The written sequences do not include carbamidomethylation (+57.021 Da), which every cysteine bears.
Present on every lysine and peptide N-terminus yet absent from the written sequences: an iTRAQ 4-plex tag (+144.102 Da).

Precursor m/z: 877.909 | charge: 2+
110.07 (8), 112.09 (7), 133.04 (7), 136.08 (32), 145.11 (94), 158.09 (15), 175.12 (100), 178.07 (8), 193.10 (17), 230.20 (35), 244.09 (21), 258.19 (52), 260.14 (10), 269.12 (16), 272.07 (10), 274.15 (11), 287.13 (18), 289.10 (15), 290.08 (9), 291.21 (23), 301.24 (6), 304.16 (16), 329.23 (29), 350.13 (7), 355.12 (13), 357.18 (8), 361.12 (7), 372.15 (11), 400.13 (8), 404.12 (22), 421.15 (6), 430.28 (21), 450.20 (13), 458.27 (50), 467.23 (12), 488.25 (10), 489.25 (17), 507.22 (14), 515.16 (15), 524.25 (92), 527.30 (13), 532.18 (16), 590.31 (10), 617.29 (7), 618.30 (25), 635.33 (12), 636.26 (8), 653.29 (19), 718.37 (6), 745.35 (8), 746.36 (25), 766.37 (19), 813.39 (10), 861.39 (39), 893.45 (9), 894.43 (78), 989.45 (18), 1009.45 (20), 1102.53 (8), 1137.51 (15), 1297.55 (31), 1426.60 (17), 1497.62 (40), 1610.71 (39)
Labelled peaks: {"y1": 175.12, "cleaved tag": 145.11, "y4": 524.25, "y7": 894.43, "b1": 258.19, "b3": 458.27, "y12": 1497.62, "b6": 861.39, "a1": 230.20, "imm. Y": 136.08, "y10": 1297.55, "b2": 329.23, "b5": 746.36, "b4": 618.30, "CQD internal": 404.12, "QD internal": 244.09, "a3": 430.28, "y8": 1009.45, "y5": 653.29, "y6": 766.37, "y2-NH3": 287.13, "b7": 989.45, "y11": 1426.60, "y2": 304.16, "CQDQ internal": 532.18, "y1-NH3": 158.09, "y9": 1137.51, "CQ internal": 289.10, "y4-NH3": 507.22, "y3-NH3": 450.20, "y3": 467.23, "QDQ internal": 372.15, "a4": 590.31, "EC-H2O internal": 272.07, "EC internal": 290.08, "y5-NH3": 636.26, "DQL internal": 357.18, "b8": 1102.53, "imm. C(cam)": 133.04, "imm. R-NH3": 112.09, "Q(deam)GY internal": 350.13, "AEC internal": 361.12, "a2": 301.24, "a5": 718.37}
Likeliest peptide: LAECQDQLQ(deam)GYER
P(correct): 99%
Next best: none found
Mods: deamidation on Q9
Calculated mass: 1753.8063 Da
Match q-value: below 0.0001
Protein: Outer dense fiber protein 2 (Odf2, A3KGV1)
Residues: 610-622
Protein's organism: Mus musculus
Neutral mass: 1753.803 Da
Residues whose order the peaks leave open: none

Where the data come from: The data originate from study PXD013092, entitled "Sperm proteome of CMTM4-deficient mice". Taxon: Mus musculus. Experimental condition: material: sperm; itraq mix: Cmtm4 knockout and wild type. Protein cleavage by trypsin. Data acquired on Q Exactive.